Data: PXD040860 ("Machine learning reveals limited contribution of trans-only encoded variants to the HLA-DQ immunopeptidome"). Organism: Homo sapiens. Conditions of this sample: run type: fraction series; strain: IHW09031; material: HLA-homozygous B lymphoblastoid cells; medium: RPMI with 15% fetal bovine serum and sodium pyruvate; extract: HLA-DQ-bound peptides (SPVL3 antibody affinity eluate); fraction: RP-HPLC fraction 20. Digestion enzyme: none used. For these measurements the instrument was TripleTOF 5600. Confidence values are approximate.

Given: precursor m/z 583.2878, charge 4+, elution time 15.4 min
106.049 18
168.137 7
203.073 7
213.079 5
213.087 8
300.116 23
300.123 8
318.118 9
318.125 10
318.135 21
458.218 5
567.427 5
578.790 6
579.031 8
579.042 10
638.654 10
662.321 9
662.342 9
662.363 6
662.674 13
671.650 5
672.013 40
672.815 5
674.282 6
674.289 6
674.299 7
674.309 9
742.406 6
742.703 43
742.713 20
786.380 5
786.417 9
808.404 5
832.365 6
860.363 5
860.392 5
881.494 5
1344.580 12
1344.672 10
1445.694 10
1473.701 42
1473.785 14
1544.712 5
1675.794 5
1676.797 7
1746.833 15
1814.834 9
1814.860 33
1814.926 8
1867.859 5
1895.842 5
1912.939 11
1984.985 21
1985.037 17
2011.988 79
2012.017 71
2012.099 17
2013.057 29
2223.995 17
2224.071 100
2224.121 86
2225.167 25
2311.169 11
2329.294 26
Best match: WRDSEWIRSQEAGGRVVPDS (0.99)
Modified residues: none
Monoisotopic mass: 2329.1200 Da
Bonds covered: 10 of 19
From protein: CD151 antigen (CD151, P48509)
Position in protein: 164-183
Protein's organism: Homo sapiens
Precursor neutral mass: 2329.122 Da
Order not fixed by the main ion series: W1-D3, S4-E5, I7-Q10, G13-R15, P18-D19
Marked peaks: 106.049 (y1), 318.125 (y3), 786.417 (y8), 458.218 (b3), 674.289 (b5), 860.363 (b6), 1344.672 (b10), 672.815 (b10++), 1473.701 (b11), 1544.712 (b12), 1814.860 (b15), 638.654 (b16+++), 2013.057 (b17), 671.650 (b17+++), 2225.167 (b19), 203.073 (y2-H2O), 300.116 (y3-H2O), 832.365 (a6), 1445.694 (a11), 1984.985 (a17), 578.790 (precursor-H2O++++), 579.031 (precursor-NH3++++), 579.042 (precursor-H2O++++ M+1)